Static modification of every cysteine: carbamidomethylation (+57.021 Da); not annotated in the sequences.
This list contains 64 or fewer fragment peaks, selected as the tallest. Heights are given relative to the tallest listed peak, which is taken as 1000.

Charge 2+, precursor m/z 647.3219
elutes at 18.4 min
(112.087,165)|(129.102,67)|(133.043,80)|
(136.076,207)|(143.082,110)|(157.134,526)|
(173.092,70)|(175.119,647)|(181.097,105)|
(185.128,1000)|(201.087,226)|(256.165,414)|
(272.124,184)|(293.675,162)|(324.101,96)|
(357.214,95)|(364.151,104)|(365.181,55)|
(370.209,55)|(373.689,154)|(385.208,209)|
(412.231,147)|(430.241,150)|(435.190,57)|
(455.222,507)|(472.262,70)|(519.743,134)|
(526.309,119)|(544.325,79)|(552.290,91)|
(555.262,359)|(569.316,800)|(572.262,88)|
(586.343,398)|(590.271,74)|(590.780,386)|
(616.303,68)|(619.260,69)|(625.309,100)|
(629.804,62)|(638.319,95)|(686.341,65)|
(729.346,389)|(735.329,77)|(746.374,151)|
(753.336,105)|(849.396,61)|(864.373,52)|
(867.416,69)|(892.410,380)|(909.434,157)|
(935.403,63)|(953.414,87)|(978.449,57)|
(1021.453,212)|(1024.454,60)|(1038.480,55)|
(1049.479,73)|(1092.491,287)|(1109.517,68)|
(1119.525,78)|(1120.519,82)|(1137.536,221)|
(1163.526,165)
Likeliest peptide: LAAEYCPGTRR
Posterior probability: 99%
Modified residues: only the fixed ones; Elemental formula: C54H88N18O17S; Mass error: -0.2 ppm; Matched intensity: 82%
Fragment matches:
- 185.128: b2+
- 569.316: y5-NH3+
- 175.119: y1+
- 157.134: a2+
- 455.222: y7++
- 256.165: b3+
- 586.343: y5+
- 729.346: y6-NH3+
- 590.780: y10++
- 892.410: y7-NH3+
- 555.262: y9++
- 1092.491: y9-NH3+
- 201.087: AE internal
- 1021.453: y8-NH3+
- 385.208: b4+
- 136.076: imm. Y
- 272.124: AAE internal
- 112.087: imm. R-NH3
- 1163.526: y10-NH3+
- 293.675: y5++
- 909.434: y7+
- 373.689: y6++
- 746.374: y6+
- 412.231: PGTR internal
- 519.743: y8++
- 143.082: AA internal
- 364.151: AEY internal
- 324.101: YC internal
- 357.214: a4+
- 638.319: prec-H2O++
- 1120.519: b10+ 13C
- 133.043: imm. C(cam)
- 1119.525: b10+
- 173.092: AE-CO internal
- 472.262: y4-NH3+
- 1109.517: y9+
- 435.190: AAEY internal
- 1038.480: y8+
- 365.181: y6-NH3++

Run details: Conditions of this sample: run type: standard. The peptide ions were fragmented by HCD. These are synthetic peptides, not a digest.